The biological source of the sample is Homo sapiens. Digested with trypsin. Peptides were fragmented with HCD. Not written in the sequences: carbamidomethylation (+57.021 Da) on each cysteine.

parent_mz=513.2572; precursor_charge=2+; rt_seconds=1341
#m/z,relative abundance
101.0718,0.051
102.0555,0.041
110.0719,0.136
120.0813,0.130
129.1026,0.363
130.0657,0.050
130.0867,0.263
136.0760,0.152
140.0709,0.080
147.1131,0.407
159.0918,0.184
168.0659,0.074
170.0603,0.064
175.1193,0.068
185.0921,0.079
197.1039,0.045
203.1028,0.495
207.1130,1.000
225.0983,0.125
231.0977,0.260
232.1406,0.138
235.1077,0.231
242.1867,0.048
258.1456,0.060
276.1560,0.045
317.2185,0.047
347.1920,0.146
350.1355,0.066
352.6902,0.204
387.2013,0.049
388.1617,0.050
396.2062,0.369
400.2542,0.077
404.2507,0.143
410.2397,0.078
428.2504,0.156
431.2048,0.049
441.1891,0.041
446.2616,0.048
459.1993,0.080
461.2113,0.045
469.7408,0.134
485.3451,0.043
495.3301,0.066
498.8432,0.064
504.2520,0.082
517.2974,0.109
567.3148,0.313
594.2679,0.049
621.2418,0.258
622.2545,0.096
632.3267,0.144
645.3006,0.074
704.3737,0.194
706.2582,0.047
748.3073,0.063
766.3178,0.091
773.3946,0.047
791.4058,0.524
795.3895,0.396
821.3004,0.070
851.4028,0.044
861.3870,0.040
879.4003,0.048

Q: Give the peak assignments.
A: imm(H) (110.07), imm(F) (120.08), y1-H2O (129.10), y1-NH3 (130.09), imm(Y) (136.08), y1 (147.11), int SH-CO (197.10), a2 (207.11), int SH (225.10), b2 (235.11), y2-H2O (242.19), int SGL (258.15), y3 (317.22), y6++ (352.69), y7-H2O++ (387.20), int SHY (388.16), y7++ (396.21), y4 (404.25), a4 (431.20), b4-H2O (441.19), b4 (459.20), y8++ (469.74), p-H2O++ (504.25), y5 (567.31), y6 (704.37), b7-H2O (748.31), b7 (766.32), y7-H2O (773.39), y7 (791.41), a8 (851.40), b8-H2O (861.39), b8 (879.40)

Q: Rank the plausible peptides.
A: SFSHYSGLK
Chance of being right: 99%

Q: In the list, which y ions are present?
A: y1, y3, y4, y5, y6, y7 and y8.